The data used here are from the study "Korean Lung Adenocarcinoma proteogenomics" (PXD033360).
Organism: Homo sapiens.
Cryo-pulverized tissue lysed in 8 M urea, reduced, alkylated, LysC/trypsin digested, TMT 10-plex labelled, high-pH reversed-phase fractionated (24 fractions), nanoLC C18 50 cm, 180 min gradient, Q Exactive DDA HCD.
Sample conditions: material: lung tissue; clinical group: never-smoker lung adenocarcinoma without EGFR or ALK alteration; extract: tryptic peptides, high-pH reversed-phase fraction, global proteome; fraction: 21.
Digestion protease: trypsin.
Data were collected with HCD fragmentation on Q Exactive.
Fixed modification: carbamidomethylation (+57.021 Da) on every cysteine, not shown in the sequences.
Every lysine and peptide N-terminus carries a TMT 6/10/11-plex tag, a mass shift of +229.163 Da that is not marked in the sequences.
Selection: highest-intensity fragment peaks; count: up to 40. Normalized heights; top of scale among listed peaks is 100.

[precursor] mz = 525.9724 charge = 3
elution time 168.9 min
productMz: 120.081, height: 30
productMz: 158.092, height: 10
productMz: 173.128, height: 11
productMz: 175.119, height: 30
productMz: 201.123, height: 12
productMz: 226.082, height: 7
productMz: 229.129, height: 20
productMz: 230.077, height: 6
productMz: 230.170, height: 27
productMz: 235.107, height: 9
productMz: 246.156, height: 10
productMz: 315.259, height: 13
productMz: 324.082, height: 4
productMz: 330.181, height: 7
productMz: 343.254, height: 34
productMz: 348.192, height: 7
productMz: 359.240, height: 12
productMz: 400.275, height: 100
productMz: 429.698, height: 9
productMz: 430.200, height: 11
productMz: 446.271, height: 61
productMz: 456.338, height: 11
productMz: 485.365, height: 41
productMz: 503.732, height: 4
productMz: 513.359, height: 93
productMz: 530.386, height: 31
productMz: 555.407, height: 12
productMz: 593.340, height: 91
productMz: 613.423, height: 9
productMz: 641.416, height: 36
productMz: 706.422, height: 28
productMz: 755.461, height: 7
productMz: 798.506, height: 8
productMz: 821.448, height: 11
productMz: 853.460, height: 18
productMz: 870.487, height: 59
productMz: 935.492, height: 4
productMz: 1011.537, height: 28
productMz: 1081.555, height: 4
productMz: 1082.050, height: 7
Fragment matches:
ion	m/z
y1 +R	175.119
y2 +A	246.156
y3 +L	359.240
y4 +S	446.271
y5 +F	593.340
y6 +L	706.422
y7 +D	821.448
y8 +N	935.492
b1 +L	343.254
b2 +G	400.275
b3 +L	513.359
b4 +Q	641.416
b5 +N	755.461
b6 +D	870.487
y1-NH3	158.092
y2-NH3	229.129
b6-NH3	853.460
a1	315.259
a3	485.365
a4	613.423
internal SL-CO	173.128
internal SL	201.123
internal ND	230.077
internal FS	235.107
internal LFS-H2O	330.181
internal LFS	348.192
F immonium	120.081
whole tag	230.170
ID: LGLQNDLFSLAR, secure
PTMs: only the fixed ones
Formula: C68[13C]4H119N18[15N]O20
Monoisotopic mass: 1574.8983 Da
Mass error: -1.9 ppm
Explained intensity: 86%
Backbone bonds with an ion: 11 of 11
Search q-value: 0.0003
Species: Homo sapiens
Measured neutral mass: 1574.895 Da